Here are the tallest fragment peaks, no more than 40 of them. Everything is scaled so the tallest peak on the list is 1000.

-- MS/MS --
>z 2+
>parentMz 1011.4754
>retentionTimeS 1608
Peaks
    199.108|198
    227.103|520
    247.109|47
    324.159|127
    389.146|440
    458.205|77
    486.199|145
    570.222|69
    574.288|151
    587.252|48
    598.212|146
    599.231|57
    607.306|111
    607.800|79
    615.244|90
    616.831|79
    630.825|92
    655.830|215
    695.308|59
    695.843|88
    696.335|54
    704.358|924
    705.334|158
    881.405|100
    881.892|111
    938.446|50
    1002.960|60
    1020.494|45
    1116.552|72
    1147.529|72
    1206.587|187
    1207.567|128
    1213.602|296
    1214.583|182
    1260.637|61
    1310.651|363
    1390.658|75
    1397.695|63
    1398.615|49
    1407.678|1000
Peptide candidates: {"(pyro)-QYNPEPPPPRTHYSNIE": 0.90}
Calculated mass: 2020.9279 Da; Backbone bonds with an ion: 7 of 16; From protein: Calpain small subunit 1 (CAPNS1, P04632); Residues: 75-91; Precursor neutral mass: 2020.936 Da; Stretches of unproven order: Q1-N3, P9-N15, I16-E17
Interpreted peaks:
  199.108 int PE-CO
  227.103 int PE
  247.109 a2
  324.159 int PEP
  389.146 b3
  458.205 a4
  486.199 b4
  598.212 b5-NH3
  607.306 y10 2+
  615.244 b5
  655.830 y11 2+
  695.843 y12-NH3 2+
  704.358 y12 2+
  881.405 b15 2+
  1002.960 parent-NH3 2+
  1116.552 y9
  1213.602 y10
  1310.651 y11
  1390.658 y12-NH3

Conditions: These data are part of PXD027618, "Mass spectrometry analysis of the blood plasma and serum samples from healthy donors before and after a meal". The sample was prepared from Homo sapiens. Experimental condition: material: blood serum; clinical group: healthy; extract: endogenous peptides (below 10 kDa ultrafiltrate, C18 desalted). Enzyme field: none; sample not digested. The spectra were recorded on Q Exactive HF.